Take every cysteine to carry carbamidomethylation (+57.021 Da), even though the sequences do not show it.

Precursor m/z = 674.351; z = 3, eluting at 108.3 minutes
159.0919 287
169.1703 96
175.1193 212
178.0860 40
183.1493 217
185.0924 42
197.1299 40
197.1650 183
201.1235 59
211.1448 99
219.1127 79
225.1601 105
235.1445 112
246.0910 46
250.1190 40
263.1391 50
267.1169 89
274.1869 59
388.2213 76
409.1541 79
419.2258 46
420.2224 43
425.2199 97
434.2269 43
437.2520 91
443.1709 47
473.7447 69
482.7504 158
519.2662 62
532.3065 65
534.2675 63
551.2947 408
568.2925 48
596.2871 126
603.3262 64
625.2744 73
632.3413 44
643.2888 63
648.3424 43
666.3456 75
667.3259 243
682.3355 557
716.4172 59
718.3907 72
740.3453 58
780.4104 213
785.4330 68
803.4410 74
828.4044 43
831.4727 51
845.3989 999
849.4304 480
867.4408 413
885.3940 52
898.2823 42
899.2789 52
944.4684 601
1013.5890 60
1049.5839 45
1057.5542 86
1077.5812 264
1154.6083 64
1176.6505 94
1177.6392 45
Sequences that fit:
#1 [Formyl]-IVSMHALSPIVYMNYVR (confidence 75%)
#2 IVS[Formyl]MHALSPIVYMNYVR (confidence 10%)
The peaks do not settle the modification site.
Protein: Egg-specific protein (693022, Q17219); Location: 348-364; Measured neutral mass: 2020.031 Da
Assignments, assuming the first:
mz,ion
175.1193,y1
183.1493,PI-28 internal
185.0924,SP internal
201.1235,LS internal
211.1448,PI internal
235.1445,VY-28 internal
246.0910,MN internal
263.1391,VY internal
274.1869,y2
409.1541,YMN internal
420.2224,y3-17
425.2199,b8-18^2
434.2269,b8^2
437.2520,y3
473.7447,b9-18^2
482.7504,b9^2
534.2675,y4-17
551.2947,y4
568.2925,a5
596.2871,b5
667.3259,b6
682.3355,y5
780.4104,b7
845.3989,y6
849.4304,b8-18
867.4408,b8
944.4684,y7
1049.5839,a10
1057.5542,y8
1077.5812,b10
1154.6083,y9
1176.6505,b11

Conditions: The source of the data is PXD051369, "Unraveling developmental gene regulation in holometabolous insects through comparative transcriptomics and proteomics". Sample source (organism): Bombyx mori. Digested with trypsin. Acquisition details: instrument Orbitrap Exploris 480, fragmentation HCD.